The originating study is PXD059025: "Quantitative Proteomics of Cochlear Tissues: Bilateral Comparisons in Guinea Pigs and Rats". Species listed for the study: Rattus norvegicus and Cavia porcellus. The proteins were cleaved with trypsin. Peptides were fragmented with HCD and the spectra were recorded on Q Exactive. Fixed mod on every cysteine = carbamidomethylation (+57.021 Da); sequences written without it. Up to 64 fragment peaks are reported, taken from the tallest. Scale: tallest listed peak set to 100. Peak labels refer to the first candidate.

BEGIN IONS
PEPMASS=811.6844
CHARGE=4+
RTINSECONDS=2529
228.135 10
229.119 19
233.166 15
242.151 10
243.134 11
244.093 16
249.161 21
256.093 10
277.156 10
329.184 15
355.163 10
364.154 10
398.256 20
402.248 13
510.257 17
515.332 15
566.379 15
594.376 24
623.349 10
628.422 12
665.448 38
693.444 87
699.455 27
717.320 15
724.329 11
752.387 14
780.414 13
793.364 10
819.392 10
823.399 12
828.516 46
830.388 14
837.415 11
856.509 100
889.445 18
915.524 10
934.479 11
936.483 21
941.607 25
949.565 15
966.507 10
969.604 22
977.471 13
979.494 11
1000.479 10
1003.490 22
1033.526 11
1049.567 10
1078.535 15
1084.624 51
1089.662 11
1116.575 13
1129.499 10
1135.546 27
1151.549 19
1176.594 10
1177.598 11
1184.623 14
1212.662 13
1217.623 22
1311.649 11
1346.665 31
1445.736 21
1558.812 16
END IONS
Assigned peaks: 228.135 int LN, 229.119 int ID, 242.151 b2, 243.134 int EI, 244.093 int DQ, 249.161 int YI-CO, 277.156 int YI, 329.184 y3-H2O, 364.154 int YEA, 398.256 b3, 510.257 y4, 566.379 a5, 594.376 b5, 623.349 y5, 665.448 a6, 693.444 b6, 752.387 y6, 828.516 a7, 856.509 b7, 889.445 y7, 966.507 b25(3+), 1003.490 y8, 1084.624 b9, 1116.575 y9, 1217.623 y10, 1346.665 y11, 1445.736 y12, 1558.812 y13
Interpretation: LQRPVVYIDQTGESVLVETLNHEIYEAK
Est. probability: 0.99
Modified residues: none | Formula: C145H231N37O47 | Calculated monoisotopic mass: 3242.6823 Da | Matched intensity: 58% | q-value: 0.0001 | Protein's organism: Cavia porcellus | Measured neutral mass: 3242.708 Da | Stretches of unproven order: L1-Q2, P4-V5, I8-D9, Q10-V15, E26-K28